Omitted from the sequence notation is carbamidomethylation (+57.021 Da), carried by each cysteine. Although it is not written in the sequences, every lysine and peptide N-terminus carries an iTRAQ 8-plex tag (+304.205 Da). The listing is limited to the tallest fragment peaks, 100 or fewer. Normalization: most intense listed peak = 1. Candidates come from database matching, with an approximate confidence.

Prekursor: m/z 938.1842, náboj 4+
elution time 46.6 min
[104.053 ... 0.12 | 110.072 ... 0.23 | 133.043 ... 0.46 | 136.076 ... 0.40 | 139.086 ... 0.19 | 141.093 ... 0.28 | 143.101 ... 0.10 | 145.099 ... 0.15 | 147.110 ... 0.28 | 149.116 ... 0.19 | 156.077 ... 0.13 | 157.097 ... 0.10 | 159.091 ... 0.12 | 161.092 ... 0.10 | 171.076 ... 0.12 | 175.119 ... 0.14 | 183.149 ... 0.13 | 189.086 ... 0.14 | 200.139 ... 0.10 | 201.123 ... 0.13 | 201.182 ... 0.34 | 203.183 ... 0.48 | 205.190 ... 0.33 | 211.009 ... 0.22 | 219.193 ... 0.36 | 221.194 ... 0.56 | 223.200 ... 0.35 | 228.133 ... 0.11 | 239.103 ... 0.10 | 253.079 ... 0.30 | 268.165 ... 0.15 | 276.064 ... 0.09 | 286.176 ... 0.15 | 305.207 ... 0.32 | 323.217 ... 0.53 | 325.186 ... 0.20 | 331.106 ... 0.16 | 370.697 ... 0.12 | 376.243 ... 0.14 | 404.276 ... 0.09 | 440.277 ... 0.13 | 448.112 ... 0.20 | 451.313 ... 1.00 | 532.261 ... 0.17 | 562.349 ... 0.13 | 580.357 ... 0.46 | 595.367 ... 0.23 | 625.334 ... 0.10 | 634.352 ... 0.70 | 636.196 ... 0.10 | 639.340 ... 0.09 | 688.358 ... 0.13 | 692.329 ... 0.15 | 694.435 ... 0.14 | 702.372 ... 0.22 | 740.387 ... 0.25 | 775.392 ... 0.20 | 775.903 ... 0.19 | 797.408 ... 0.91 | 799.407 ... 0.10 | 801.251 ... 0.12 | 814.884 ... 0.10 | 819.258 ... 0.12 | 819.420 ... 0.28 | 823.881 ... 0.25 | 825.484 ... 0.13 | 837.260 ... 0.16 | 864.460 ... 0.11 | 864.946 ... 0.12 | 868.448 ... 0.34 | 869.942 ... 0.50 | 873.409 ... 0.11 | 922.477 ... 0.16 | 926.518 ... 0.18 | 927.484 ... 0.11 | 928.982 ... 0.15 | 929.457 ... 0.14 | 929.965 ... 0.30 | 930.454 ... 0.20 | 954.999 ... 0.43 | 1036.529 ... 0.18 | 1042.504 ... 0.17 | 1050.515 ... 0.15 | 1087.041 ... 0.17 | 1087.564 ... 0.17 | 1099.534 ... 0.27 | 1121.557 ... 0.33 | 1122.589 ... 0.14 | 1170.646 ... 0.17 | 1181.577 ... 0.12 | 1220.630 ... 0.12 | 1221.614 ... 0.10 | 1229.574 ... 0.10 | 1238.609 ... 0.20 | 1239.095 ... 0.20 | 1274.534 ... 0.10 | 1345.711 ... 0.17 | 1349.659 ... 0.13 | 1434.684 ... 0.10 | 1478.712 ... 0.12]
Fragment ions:
immonium M	104.053
immonium C(cam)	133.043
immonium Y	136.076
internal GPL	268.165
internal PLN	325.186
y3++	370.697
internal CN[+0.9840]GD	448.112
y1	451.313
y2-H2O	562.349
y2	580.357
a3	625.334
y3	740.387
y4	797.408
y5	868.448
y7	1042.504
y8	1099.534
y9-NH3	1229.574
y11	1434.684
Assignment: STCN[+0.9840]GDSGGPLNLN[+0.9840]GMTYGITSFGSSAGCEK
Certainty: tentative, 55%
Also possible: STCNGDSGGPLN[+0.9840]LN[+0.9840]GMTYGITSFGSSAGCEK - doubtful, 10%; STCN[+0.9840]GDSGGPLN[+0.9840]LNGMTYGITSFGSSAGCEK - doubtful, 10%; STCN[+0.9840]GDSGGPLNLNGMTYGITSFGSSAGCEK selected as M+1 - doubtful, 5%

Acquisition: Derived from Penaeus vannamei. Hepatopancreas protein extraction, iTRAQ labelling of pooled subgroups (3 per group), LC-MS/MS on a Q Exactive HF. The sample: material: hepatopancreas; treatment: white spot syndrome virus infection; time: 12 h post infection. The sample was digested using trypsin. For these measurements the instrument was Q Exactive HF.